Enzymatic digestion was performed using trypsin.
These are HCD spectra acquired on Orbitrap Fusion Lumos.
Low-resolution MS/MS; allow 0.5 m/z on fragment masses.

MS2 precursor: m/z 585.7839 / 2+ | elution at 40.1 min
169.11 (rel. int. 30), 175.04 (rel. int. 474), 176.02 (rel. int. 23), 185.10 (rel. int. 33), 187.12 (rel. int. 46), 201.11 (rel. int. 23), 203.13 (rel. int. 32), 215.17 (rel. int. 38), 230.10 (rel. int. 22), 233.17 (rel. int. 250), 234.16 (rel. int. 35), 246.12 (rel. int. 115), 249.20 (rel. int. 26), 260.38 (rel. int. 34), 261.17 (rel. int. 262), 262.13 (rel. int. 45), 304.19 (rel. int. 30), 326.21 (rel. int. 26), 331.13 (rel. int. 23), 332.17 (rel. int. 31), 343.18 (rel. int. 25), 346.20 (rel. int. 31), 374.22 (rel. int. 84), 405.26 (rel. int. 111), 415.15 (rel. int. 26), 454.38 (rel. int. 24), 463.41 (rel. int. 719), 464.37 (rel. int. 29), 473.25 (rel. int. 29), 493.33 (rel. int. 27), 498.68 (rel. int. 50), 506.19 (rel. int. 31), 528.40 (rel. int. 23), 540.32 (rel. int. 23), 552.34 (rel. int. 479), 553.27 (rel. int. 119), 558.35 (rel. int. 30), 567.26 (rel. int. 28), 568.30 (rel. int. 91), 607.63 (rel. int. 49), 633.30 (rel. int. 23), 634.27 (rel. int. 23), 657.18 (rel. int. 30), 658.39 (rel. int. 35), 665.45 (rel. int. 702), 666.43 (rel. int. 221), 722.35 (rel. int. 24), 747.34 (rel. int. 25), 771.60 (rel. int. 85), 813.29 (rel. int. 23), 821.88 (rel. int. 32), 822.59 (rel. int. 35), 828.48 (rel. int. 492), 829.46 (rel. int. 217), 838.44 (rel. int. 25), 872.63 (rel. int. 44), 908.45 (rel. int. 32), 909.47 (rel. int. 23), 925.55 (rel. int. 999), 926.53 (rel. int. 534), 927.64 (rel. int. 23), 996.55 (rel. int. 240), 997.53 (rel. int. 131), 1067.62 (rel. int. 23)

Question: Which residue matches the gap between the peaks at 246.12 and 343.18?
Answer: The difference is 97.06, which corresponds to proline (P), residue mass 97.05.

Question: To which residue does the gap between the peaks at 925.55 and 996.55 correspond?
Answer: Peak-to-peak difference 71.00; matches alanine (A), residue mass 71.04.

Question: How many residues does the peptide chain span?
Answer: The peptide is 9 residues long.

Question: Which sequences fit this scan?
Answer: [+43.0058]-MAPYIFTER
Match probability: 85%
Not ruled out: something else - 15%

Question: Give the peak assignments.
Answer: 304.19 [y_2], 405.26 [y_3], 552.34 [y_4], 665.45 [y_5], 828.48 [y_6], 925.55 [y_7], 463.41 [y_7 2+], 996.55 [y_8], 246.12 [b_2], 343.18 [b_3], 506.19 [b_4], 908.45 [y_7-NH3], 175.04 [b_1 or y_1], 553.27 [y_4 iso1], 666.43 [y_5 iso1], 829.46 [y_6 iso1], 909.47 [y_7-NH3 iso1], 926.53 [y_7 iso1], 997.53 [y_8 iso1]